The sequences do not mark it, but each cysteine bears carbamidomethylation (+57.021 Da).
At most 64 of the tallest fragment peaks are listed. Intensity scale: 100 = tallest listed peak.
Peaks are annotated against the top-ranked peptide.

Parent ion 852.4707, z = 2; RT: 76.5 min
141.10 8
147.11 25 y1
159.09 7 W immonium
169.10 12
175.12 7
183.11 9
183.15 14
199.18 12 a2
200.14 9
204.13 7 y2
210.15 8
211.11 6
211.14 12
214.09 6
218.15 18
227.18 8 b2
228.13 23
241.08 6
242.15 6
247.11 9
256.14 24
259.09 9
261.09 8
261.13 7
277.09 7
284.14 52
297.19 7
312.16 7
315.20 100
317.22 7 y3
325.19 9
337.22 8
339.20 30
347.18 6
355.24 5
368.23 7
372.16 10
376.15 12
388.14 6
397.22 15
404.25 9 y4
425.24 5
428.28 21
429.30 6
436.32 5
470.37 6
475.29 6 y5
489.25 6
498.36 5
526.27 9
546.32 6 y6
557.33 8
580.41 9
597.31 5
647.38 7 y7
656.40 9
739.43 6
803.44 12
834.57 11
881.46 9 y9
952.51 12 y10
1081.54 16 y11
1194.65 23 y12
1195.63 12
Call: LLPWLEASFTAASLGK
How sure: high, 99%
Next best: n/a
PTMs: none
Chemical formula: C81H126N18O22
Error: -1.5 ppm
Explained intensity: 20%
Bonds covered: 12 of 15
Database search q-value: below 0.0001
Taxon: Homo sapiens
Measured neutral mass: 1702.927 Da
Apparently also in the isolation window: INPLQM[Oxidation]EEEEFMEIM[Oxidation]VEIPAK (3+, m/z 851.40): y2 218.15, b2 228.13, y3 315.20, b3 325.19, y5 557.33, y6 656.40

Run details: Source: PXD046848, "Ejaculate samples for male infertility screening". In terms of species, the sample is from Homo sapiens. Sample details: material: spermatozoa; clinical group: healthy normozoospermic fertile. Digestion: trypsin. Instrument: Q Exactive HF.